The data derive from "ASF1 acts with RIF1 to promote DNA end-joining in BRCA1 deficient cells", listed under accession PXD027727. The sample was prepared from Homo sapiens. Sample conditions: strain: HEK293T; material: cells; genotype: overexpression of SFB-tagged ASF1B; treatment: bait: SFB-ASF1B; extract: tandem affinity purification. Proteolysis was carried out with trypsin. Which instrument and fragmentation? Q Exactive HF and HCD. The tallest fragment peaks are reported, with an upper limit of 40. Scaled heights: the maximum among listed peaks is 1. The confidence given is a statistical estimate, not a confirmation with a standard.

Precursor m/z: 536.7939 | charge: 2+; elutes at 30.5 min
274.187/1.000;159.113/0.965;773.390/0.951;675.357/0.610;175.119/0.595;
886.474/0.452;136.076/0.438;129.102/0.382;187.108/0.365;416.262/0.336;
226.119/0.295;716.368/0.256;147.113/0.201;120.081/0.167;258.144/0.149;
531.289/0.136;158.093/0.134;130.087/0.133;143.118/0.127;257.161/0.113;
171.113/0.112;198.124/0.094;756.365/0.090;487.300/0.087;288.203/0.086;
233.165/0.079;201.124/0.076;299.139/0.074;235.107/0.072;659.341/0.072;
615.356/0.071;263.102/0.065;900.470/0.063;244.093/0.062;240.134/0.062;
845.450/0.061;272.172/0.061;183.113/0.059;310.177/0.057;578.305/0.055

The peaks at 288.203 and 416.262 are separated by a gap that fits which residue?
The gap amounts to 128.059; the matching residue is glutamine (Q) at residue mass 128.059.

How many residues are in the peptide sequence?
10 residues in total.

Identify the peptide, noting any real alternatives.
SVLGGQDQLR
Estimated probability: 99%
Could also be: -

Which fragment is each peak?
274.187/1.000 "n/a";159.113/0.965 "a2";773.390/0.951 "y7";675.357/0.610 "n/a";175.119/0.595 "y1";
886.474/0.452 "y8";136.076/0.438 "n/a";129.102/0.382 "n/a";187.108/0.365 "b2";416.262/0.336 "y3";
226.119/0.295 "n/a";716.368/0.256 "y6";147.113/0.201 "n/a";120.081/0.167 "n/a";258.144/0.149 "n/a";
531.289/0.136 "y4";158.093/0.134 "y1-NH3";130.087/0.133 "n/a";143.118/0.127 "internal LG-CO";257.161/0.113 "n/a";
171.113/0.112 "internal LG";198.124/0.094 "n/a";756.365/0.090 "y7-NH3";487.300/0.087 "n/a";288.203/0.086 "y2";
233.165/0.079 "n/a";201.124/0.076 "n/a";299.139/0.074 "n/a";235.107/0.072 "n/a";659.341/0.072 "y5";
615.356/0.071 "n/a";263.102/0.065 "n/a";900.470/0.063 "n/a";244.093/0.062 "internal QD";240.134/0.062 "n/a";
845.450/0.061 "n/a";272.172/0.061 "n/a";183.113/0.059 "n/a";310.177/0.057 "n/a";578.305/0.055 "n/a"

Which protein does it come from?
WD repeat-containing protein 18 (WDR18, Q9BV38), residues 390 to 399.